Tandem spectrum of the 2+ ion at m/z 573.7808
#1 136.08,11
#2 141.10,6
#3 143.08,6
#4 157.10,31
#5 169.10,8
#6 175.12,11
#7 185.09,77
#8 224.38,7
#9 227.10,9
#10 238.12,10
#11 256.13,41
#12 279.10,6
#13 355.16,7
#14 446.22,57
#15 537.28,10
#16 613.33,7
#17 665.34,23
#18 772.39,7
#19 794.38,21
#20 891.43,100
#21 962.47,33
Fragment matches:
internal-PA-CO: 141.10
a2: 157.10
internal-PA: 169.10
y1: 175.12
b2: 185.09
internal-PE: 227.10
b3-H2O: 238.12
b3: 256.13
internal-PEQ: 355.16
y7++: 446.22
y4: 537.28
y5: 665.34
y6: 794.38
y7: 891.43
y8: 962.47
Assignment: SPAPEQFQSR (prob. 99%)
Monoisotopic mass: 1145.5465 Da | Precursor mass error: +0.4 ppm | Backbone bonds with an ion: 6 of 9 | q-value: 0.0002 | Measured neutral mass: 1145.547 Da | Order not shown by the fragments: S1-P2, F7-S9

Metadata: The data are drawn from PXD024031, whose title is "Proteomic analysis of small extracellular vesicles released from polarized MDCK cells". The sample material stems from Canis lupus familiaris. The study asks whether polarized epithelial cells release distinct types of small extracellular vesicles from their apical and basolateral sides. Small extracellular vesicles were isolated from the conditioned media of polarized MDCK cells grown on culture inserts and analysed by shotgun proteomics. Protease for the digest: trypsin. Tandem mass spectra were obtained on Q Exactive.